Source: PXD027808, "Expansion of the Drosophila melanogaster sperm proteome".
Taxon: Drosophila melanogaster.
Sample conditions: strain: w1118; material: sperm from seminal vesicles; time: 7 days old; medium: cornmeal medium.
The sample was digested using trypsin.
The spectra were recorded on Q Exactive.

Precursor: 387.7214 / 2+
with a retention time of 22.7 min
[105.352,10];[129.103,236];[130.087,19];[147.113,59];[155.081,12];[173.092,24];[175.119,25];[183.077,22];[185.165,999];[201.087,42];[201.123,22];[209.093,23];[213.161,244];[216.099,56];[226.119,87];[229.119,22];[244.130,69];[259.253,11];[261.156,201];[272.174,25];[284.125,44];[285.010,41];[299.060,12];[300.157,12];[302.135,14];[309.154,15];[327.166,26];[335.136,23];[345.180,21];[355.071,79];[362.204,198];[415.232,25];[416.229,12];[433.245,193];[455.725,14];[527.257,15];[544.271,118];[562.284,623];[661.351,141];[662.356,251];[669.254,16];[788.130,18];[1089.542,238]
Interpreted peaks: 147.113 (y1) | 261.156 (y2) | 362.204 (y3) | 433.245 (y4) | 562.284 (y5) | 661.351 (y6) | 213.161 (b2) | 129.103 (y1-H2O) | 130.087 (y1-NH3) | 244.130 (y2-NH3) | 345.180 (y3-NH3) | 415.232 (y4-H2O) | 544.271 (y5-H2O) | 185.165 (a2) | 155.081 (int AT-H2O) | 173.092 (int AT) | 183.077 (int EA-H2O) | 201.087 (int EA) | 201.123 (int VE-CO) | 216.099 (int TN) | 229.119 (int VE) | 284.125 (int EAT-H2O) | 300.157 (int VEA) | 302.135 (int EAT)
Peptide call: LVEATNK - high
Theoretical neutral mass: 773.4283 Da; Share of listed intensity explained: 78%; Observed mass: 773.428 Da; Stretches of unproven order: none